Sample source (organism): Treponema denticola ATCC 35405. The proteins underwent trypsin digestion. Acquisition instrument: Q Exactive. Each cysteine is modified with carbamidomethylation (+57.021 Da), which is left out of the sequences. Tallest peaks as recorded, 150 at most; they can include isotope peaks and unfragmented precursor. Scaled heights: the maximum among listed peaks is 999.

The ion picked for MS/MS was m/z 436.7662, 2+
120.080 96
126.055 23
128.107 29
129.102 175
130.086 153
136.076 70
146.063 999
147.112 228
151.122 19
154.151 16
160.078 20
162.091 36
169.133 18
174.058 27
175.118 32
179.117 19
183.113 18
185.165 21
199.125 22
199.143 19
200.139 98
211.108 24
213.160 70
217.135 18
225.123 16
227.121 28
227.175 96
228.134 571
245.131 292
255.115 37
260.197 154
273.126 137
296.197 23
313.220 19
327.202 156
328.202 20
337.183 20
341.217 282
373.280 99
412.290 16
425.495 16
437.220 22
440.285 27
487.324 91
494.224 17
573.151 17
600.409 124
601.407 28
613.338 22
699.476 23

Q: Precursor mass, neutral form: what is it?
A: With 1.00728 as the proton mass, (m/z − 1.00728) × 2 = 871.518 Da.

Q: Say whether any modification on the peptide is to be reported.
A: Yes, as follows: acetylation on the N-terminus.

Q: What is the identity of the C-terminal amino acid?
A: Lysine (K)

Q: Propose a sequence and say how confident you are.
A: (ac)-MVLNLLK
Reliability: probable

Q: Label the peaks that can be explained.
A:
* 129.102 = y1-H2O
* 130.086 = y1-NH3
* 146.063 = a1
* 147.112 = y1
* 174.058 = b1
* 185.165 = internal VL-CO
* 200.139 = internal LN-CO
* 213.160 = internal VL
* 227.175 = internal LL
* 228.134 = internal LN
* 245.131 = a2
* 255.115 = b2-H2O
* 260.197 = y2
* 273.126 = b2
* 327.202 = internal VLN
* 328.202 = internal VLN isotope
* 341.217 = internal LNL
* 373.280 = y3
* 440.285 = internal VLNL
* 487.324 = y4
* 600.409 = y5
* 601.407 = y5 isotope
* 613.338 = b5
* 699.476 = y6

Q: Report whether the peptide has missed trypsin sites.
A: None present.

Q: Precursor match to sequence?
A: With a calculated m/z of 436.7673, the error comes to -2.6 ppm.

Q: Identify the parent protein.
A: Glutamate mutase epsilon subunit (glmE, Q73KI2), residues 349 to 355.